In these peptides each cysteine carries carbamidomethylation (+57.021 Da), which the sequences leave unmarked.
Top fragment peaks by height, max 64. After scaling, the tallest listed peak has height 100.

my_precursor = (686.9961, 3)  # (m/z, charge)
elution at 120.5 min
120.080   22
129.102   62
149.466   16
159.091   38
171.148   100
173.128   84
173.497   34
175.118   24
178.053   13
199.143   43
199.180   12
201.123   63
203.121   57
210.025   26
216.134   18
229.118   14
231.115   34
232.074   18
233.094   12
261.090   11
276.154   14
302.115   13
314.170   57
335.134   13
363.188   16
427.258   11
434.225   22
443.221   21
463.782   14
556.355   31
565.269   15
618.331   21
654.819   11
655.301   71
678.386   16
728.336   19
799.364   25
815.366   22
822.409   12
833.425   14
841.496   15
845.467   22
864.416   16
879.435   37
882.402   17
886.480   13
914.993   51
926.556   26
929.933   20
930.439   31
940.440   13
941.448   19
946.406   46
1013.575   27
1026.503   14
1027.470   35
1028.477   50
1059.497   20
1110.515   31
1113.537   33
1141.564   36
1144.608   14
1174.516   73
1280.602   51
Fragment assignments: imm(W) at 159.091, a2 at 173.128, y1 at 175.118, b2 at 201.123, y3 at 443.221, y5 at 655.301, y14++ at 864.416, y15++ at 929.933, y15++ M+1 at 930.439, y7 at 1027.470, y10 at 1280.602
Proposed sequence: TVMSTMKPGVWWPDMHR [strong, 90%]
Modifications: none; Chemical formula: C92H139N25O23S3; Error: +1.3 ppm; Explained intensity: 25%; Bonds covered: 7 of 16; Taxon: Mus musculus; Neutral mass: 2057.966 Da; Residues the ladder does not order: T1-V2, S4-K7, P8-V10, P13-D14, M15-H16
Further peaks fit a co-eluting peptide: VVDLM[+15.9949]AYMASKE (2+), giving b2 at 199.143, y2 at 276.154, b3 at 314.170, y3 at 363.188, b4 at 427.258, y4 at 434.225, y5 at 565.269, y6 at 728.336, y7 at 799.364, y8 at 946.406, y10 at 1174.516

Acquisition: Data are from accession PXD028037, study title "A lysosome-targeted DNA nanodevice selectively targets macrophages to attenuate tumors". organism=Mus musculus. Protein digestion was performed with trypsin. Recorded with HCD fragmentation (instrument: Orbitrap Fusion Lumos).